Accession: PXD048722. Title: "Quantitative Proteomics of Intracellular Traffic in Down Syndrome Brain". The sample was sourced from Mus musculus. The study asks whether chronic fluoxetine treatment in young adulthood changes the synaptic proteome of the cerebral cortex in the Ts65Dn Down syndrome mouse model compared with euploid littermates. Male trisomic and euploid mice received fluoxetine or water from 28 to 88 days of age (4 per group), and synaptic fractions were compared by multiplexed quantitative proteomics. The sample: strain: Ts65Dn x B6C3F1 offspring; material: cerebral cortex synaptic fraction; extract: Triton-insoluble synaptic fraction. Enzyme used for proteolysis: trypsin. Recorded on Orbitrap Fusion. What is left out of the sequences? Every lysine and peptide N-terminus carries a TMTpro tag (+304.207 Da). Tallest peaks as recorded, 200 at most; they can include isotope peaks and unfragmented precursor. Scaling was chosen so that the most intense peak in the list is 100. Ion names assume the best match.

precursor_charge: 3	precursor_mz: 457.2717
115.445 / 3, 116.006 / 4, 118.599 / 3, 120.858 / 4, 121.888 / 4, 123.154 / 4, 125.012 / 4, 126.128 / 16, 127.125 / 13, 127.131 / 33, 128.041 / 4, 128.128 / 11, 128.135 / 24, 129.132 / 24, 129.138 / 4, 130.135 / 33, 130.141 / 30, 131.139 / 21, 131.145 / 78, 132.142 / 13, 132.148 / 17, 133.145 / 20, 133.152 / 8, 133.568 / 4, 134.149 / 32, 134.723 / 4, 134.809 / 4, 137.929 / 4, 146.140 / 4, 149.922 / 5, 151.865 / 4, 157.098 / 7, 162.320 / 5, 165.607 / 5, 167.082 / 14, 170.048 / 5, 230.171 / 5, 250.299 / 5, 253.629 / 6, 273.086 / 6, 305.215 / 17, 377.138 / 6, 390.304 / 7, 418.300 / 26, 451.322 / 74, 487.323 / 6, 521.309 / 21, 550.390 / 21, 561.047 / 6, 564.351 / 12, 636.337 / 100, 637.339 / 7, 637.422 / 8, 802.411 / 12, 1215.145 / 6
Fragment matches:
451.32 y1
550.39 y2
637.42 y3
418.30 b1
521.31 b2
636.34 b3
802.41 b5-H2O
390.30 a1
305.22 cleaved tag
126.13 tag reporter
127.13 tag reporter
127.13 tag reporter
128.13 tag reporter
128.14 tag reporter
129.13 tag reporter
129.14 tag reporter
130.14 tag reporter
130.14 tag reporter
131.14 tag reporter
131.15 tag reporter
132.14 tag reporter
132.15 tag reporter
133.15 tag reporter
133.15 tag reporter
134.15 tag reporter
637.34 b3 isotope
Possible sequences:
- LCDPSVK	0.95
Modified residues: only the fixed ones | Theoretical neutral mass: 1368.7932 Da | Precursor error: +0.0 ppm | Matched intensity: 82% | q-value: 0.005 | Observed mass: 1368.793 Da | Order not fixed by the main ion series: none